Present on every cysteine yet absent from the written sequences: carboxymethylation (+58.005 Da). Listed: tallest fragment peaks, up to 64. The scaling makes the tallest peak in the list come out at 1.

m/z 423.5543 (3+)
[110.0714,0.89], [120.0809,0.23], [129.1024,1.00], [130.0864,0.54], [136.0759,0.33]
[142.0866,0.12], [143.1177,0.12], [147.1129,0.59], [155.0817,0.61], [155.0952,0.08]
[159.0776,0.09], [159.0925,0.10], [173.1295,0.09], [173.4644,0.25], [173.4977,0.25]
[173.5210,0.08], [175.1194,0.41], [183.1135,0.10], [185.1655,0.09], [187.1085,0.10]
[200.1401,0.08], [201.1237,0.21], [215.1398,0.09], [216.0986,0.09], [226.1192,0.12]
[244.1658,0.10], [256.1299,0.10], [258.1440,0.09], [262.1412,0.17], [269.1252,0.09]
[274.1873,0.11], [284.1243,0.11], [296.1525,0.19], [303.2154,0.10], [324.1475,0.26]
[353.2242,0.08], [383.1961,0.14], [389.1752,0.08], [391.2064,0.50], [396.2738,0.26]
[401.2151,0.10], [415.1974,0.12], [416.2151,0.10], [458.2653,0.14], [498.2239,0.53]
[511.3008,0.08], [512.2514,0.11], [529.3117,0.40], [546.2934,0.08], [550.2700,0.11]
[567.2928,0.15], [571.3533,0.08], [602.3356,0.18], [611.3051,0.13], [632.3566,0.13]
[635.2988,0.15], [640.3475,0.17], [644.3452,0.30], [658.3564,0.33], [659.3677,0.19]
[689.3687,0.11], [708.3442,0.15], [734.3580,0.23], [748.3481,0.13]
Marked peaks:
| m/z | ion |
|---|---|
| 129.1024 | y1-H2O |
| 130.0864 | y1-NH3 |
| 147.1129 | y1 |
| 159.0776 | a2 |
| 187.1085 | y3²⁺ |
| 256.1299 | a3 |
| 258.1440 | y2-H2O |
| 284.1243 | b3 |
| 383.1961 | b4 |
| 415.1974 | internal EER |
| 511.3008 | y4-H2O |
| 512.2514 | internal EERP |
| 529.3117 | y4 |
| 611.3051 | b6 |
| 640.3475 | y5-H2O |
| 658.3564 | y5 |
Best match: [Formyl]-ASPVVEERPEK (confidence 75%)
Observed mass: 1267.641 Da

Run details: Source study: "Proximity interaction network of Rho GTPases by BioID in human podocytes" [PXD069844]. Taxonomy: Homo sapiens. Recorded for this sample: material: immortalized podocytes, streptavidin pulldown; treatment: BioID bait Rac1; genotype: wild type. Digestion: trypsin. The mass spectrometer used for acquisition was Orbitrap Fusion.